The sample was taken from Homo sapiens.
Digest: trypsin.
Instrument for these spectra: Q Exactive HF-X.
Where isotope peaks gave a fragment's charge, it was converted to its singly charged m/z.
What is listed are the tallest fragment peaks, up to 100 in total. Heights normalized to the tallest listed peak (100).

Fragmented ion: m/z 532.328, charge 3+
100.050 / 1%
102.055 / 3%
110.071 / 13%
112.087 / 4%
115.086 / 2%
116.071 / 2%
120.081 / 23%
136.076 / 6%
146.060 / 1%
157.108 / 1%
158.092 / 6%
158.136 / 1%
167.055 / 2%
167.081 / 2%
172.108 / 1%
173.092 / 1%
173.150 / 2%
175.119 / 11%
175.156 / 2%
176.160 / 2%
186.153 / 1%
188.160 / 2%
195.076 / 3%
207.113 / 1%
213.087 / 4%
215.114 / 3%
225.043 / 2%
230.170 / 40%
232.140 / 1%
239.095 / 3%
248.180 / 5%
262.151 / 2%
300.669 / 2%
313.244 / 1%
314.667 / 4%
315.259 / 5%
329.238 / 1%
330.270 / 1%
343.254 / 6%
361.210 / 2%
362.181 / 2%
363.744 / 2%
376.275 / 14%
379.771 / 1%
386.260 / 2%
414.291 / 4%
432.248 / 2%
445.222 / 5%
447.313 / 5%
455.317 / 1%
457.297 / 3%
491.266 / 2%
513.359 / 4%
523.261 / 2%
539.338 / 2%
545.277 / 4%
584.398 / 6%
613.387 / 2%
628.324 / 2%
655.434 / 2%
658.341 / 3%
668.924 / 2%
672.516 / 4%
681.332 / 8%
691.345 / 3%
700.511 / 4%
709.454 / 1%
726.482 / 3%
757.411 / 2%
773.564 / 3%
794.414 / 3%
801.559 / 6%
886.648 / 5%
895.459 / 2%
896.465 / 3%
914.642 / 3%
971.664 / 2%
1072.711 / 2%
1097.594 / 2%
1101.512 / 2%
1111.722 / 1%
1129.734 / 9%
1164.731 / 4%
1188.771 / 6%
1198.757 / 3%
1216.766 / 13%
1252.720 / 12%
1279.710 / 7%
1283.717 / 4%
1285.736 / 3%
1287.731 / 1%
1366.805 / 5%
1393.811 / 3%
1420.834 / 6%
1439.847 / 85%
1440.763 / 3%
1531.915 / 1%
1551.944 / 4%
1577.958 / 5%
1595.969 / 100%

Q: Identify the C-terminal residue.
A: Arginine, i.e. R.

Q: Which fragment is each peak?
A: [(175.119, "y1 +R"), (232.140, "y2 +G"), (523.261, "y5 +GSF"), (681.332, "y7 +GT"), (794.414, "y8 +L"), (895.459, "y9 +T"), (1252.720, "y10 +K(+229.16)"), (343.254, "b1 +(+229.16)-I"), (700.511, "b2 +K(+229.16)"), (801.559, "b3 +T"), (914.642, "b4 +L"), (971.664, "b5 +G"), (1072.711, "b6 +T"), (1129.734, "b7 +G"), (1216.766, "b8 +S"), (157.108, "y1-18"), (158.092, "y1-17"), (215.114, "y2-17"), (362.181, "y3-17"), (1111.722, "b7-18"), (1198.757, "b8-18"), (315.259, "a1"), (672.516, "a2"), (773.564, "a3"), (886.648, "a4"), (1188.771, "a8"), (112.087, "Imm-R-17"), (120.081, "Imm-F"), (230.170, "intact tag")]

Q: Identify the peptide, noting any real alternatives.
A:
1. (+229.16)-IK(+229.16)TLGTGSFGR | 99%

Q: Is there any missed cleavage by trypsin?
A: 1, namely after K2.